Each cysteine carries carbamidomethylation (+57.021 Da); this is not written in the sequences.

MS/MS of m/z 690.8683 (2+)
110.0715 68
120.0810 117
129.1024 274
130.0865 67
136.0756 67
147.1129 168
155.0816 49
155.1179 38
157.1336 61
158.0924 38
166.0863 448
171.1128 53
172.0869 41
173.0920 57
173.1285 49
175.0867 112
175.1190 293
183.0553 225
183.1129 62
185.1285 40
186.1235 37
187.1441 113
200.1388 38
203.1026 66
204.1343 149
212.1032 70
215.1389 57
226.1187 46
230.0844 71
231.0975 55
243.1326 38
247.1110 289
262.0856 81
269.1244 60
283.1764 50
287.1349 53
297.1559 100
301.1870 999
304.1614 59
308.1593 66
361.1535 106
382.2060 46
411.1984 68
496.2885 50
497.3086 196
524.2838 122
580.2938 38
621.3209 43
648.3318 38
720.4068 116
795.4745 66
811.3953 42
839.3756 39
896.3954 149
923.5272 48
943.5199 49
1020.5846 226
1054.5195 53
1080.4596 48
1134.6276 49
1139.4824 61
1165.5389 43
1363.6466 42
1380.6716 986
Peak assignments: 147.1129 is y1 +K, 204.1343 is y2 +G, 301.1870 is y3 +P, 497.3086 is y5 +PV, 795.4745 is y9, 923.5272 is y11 +GA, 1020.5846 is y12 +P, 1134.6276 is y13 +N, 247.1110 is b2 +VM[+15.9949], 361.1535 is b3 +N, 129.1024 is y1-H2O, 130.0865 is y1-NH3, 186.1235 is y2-H2O, 283.1764 is y3-H2O, 183.1129 is b2-CH4SO, 297.1559 is b3-CH4SO, 226.1187 is PGA internal, 269.1244 is NPG internal, 411.1984 is PGAGGA internal
Likeliest peptide: VM[+15.9949]NPGAGGALPVPGK
Match probability: 99%
Modifications: oxidation on M2; Precursor error: -0.8 ppm; Intensity explained: 41%; Backbone bonds with an ion: 8 of 14; Neutral mass: 1379.722 Da

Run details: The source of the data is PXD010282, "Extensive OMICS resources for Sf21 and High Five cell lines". Organisms in this study: Spodoptera frugiperda and Trichoplusia ni. Recorded for this sample: strain: Sf21; material: cells; extract: tryptic peptides, high pH reversed-phase prefractionated; method: MaxQuant Andromeda peak list, HCD FTMS. The proteins underwent trypsin digestion. Fragment m/z values are singly charged equivalents where a charge could be assigned, and as recorded otherwise.